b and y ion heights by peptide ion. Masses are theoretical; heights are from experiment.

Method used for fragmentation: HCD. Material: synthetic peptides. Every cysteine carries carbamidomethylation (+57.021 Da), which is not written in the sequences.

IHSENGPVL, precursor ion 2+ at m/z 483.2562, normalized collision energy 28
```text
132.102=3101 y_1
231.170=200 y_2
251.150=600 b_2
319.648=500 b_6²⁺
328.223=400 y_3
338.182=200 b_3
368.175=2100 b_7²⁺
385.245=100 y_4
417.709=200 b_8²⁺
426.714=200 y_8²⁺
467.225=200 b_4
581.268=500 b_5
638.289=10000 b_6
735.342=300 b_7
834.410=3601 b_8
```

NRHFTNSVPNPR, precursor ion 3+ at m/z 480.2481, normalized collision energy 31
```text
175.119=700 y_1
242.137=1000 y_4²⁺
271.151=300 b_2
272.172=700 y_2
278.143=300 b_4²⁺
328.667=600 b_5²⁺
385.688=1300 b_6²⁺
408.210=1400 b_3
429.204=2000 b_7²⁺
483.267=10000 y_4
555.279=600 b_4
582.336=400 y_5
656.326=300 b_5
669.368=700 y_6
770.369=100 b_6
783.411=700 y_7
857.401=700 b_7
884.458=300 y_8
956.470=200 b_8
```

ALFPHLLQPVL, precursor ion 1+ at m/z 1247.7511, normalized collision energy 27
```text
328.223=300 y_3
566.309=1200 b_5
679.393=3501 b_6
792.477=4600 b_7
819.509=200 y_7
916.561=1899 y_8
920.535=10000 b_8
1017.588=300 b_9
1063.630=400 y_9
1116.656=1300 b_10
```

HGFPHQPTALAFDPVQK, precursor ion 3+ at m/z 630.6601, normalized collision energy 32
```text
147.113=900 y_1
195.088=1500 b_2
275.171=2200 y_2
288.638=2500 b_5²⁺
342.156=2500 b_3
352.667=7300 b_6²⁺
374.240=400 y_3
401.193=400 b_7²⁺
439.209=1000 b_4
451.717=1600 b_8²⁺
471.293=10000 y_4
487.236=2800 b_9²⁺
543.778=2000 b_10²⁺
576.268=5200 b_5
579.296=1801 b_11²⁺
586.320=1100 y_5
593.827=800 y_11²⁺
652.830=200 b_12²⁺
704.326=4199 b_6
710.344=2000 b_13²⁺
733.388=1700 y_6
758.870=300 b_14²⁺
774.912=100 y_14²⁺
804.425=2500 y_7
917.509=1300 y_8
973.464=400 b_9
988.546=1400 y_9
1089.594=700 y_10
1157.585=200 b_11
1186.647=2600 y_11
1419.680=200 b_13
```

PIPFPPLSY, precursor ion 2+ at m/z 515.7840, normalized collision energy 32
```text
182.081=10000 y_1
211.144=3101 b_2
269.113=7598 y_2
308.197=5400 b_3
455.265=4199 b_4
479.250=2300 y_4
552.318=7100 b_5
576.303=5298 y_5
762.455=2500 b_7
```

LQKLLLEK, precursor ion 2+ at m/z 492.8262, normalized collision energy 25
```text
147.113=1100 y_1
242.150=4500 b_2
276.155=700 y_2
370.245=300 b_3
372.255=500 y_6²⁺
389.239=700 y_3
436.284=1300 y_7²⁺
483.329=600 b_4
502.324=1000 y_4
596.413=600 b_5
615.408=2900 y_5
709.497=400 b_6
743.503=10000 y_6
838.540=800 b_7
871.561=1000 y_7
```

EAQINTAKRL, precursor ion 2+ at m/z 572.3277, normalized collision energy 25
```text
132.102=1500 y_1
201.087=1400 b_2
288.203=2500 y_2
329.146=6001 b_3
351.716=700 y_6²⁺
408.259=1100 y_7²⁺
416.298=1500 y_3
442.230=2400 b_4
472.288=7402 y_8²⁺
487.335=1500 y_4
506.780=7798 b_9²⁺
507.806=4900 y_9²⁺
556.273=600 b_5
588.383=3201 y_5
657.320=600 b_6
702.426=10000 y_6
815.510=10000 y_7
943.568=2100 y_8
1012.553=1600 b_9
1014.605=1200 y_9
```